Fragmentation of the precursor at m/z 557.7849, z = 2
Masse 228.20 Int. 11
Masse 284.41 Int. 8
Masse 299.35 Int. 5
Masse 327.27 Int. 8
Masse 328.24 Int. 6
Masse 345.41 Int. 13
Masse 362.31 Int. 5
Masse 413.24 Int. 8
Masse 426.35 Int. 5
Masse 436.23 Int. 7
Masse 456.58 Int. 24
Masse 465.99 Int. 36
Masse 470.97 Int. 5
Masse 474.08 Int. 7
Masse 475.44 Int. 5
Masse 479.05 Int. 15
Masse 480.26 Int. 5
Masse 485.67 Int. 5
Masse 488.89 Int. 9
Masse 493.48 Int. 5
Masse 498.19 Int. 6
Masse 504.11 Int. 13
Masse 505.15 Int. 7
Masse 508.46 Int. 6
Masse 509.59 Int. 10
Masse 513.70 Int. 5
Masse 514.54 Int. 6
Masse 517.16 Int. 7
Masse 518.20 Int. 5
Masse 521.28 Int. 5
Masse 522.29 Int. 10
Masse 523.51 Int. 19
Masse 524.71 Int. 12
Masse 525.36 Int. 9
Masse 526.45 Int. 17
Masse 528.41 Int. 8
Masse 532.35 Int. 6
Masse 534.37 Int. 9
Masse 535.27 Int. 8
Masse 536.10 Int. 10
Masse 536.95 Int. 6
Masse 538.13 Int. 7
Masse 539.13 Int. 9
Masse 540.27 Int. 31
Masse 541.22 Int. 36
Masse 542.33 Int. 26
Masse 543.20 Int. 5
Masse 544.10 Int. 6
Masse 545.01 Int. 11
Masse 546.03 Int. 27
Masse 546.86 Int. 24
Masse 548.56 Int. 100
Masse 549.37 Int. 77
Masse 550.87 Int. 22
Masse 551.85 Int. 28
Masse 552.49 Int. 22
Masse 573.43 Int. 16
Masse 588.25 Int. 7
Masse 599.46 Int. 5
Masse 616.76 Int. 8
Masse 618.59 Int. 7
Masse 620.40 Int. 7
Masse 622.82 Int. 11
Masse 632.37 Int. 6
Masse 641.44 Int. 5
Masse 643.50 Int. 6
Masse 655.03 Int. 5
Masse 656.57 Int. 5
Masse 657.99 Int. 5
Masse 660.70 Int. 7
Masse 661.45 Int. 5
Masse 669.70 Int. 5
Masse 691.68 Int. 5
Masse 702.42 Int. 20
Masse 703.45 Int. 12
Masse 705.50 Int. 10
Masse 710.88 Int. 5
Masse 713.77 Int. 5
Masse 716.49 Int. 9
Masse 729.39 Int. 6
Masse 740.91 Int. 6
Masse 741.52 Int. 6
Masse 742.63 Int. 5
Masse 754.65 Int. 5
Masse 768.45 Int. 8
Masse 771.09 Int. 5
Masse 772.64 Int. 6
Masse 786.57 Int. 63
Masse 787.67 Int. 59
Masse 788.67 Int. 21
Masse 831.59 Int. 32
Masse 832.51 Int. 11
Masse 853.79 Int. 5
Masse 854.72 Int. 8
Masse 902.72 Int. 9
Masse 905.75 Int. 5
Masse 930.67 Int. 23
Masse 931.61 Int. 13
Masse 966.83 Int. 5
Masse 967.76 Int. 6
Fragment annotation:
y5: 573.43
y6: 702.42
y7: 831.59
y8: 930.67
y8^2+: 465.99
b3: 284.41
b4: 413.24
b7: 768.45
prec-H2O^2+: 548.56
y7 M+1: 832.51
y8 M+1: 931.61
Best candidate: ALVEEPEAEK
Probability correct: 0.99
Runners-up: none found
Modified residues: none; Backbone bonds with an ion: 5 of 9; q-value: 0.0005; Order taken from the database: A1-L2, P6-E7, A8-K10

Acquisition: Origin (species): Selaginella moellendorffii. For digestion, trypsin was used. The instrument in this experiment was Orbitrap Fusion Lumos. Low-resolution MS/MS; allow 0.5 m/z on fragment masses.